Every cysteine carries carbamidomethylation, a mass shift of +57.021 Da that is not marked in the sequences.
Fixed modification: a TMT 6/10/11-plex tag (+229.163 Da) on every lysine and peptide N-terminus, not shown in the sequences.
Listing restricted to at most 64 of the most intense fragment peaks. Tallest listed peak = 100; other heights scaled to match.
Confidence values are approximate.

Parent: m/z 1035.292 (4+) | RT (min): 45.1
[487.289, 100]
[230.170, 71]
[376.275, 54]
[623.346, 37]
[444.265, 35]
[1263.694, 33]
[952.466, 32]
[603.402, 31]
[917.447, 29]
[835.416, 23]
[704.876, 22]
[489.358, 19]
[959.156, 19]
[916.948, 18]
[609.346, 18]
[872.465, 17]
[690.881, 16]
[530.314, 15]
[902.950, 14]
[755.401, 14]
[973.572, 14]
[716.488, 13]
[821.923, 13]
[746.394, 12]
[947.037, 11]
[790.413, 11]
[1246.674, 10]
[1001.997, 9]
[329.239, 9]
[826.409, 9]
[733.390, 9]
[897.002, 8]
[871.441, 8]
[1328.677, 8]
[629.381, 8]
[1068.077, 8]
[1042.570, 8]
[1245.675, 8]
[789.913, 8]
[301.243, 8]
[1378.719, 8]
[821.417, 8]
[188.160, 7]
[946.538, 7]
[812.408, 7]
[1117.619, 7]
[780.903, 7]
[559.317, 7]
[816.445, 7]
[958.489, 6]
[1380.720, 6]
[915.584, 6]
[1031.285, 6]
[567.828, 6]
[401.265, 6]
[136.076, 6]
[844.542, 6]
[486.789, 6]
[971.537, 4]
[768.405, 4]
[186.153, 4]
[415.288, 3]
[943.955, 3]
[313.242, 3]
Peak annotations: y1 = 376.275, y2 = 489.358, y3 = 603.402, y4 = 716.488, y5 = 844.542, y6 = 915.584, y9 = 1263.694, y10 = 1378.719, y12++ = 897.002, y13++ = 946.538, y15++ = 1068.077, b1 = 329.239, b2 = 444.265, b3++ = 401.265, b5 = 973.572, b5++ = 487.289, b7 = 1117.619, b7++ = 559.317, b8 = 1245.675, b8++ = 623.346, b9++ = 704.876, b10++ = 755.401, b11++ = 835.416, b12++ = 916.948, b13++ = 952.466, b14++ = 1001.997, y9-NH3 = 1246.674, b10-H2O++ = 746.394, b11-H2O++ = 826.409, b13-NH3++ = 943.955, a1 = 301.243, internal-KG = 415.288, internal-DKG = 530.314, internal-VGKD = 629.381, Y immonium = 136.076, cleaved tag = 230.170, b12++ isotope = 917.447, y13++ isotope = 947.037
Putative peptide: VDKGDSGQYTCYAVNEVGKDSCTAQLNIK as its M+1 isotope (90%)
Protein: Titin (Ttn, A2ASS6) | Residues: 9103-9131 | Protein's organism: Mus musculus | Observed mass: 4137.139 Da (M+1 peak)

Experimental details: The sample derives from Mus musculus. Recorded for this sample: strain: C57BL/6 background; material: tibialis anterior muscle; health: mixed: healthy and Duchenne muscular dystrophy models; multiplexed genotypes: wild type, mdx, mdx52 (3 mice each); fraction: IEF fraction 50. Proteolysis was carried out with trypsin. Instrument used: Q Exactive. Fragmentation used: HCD.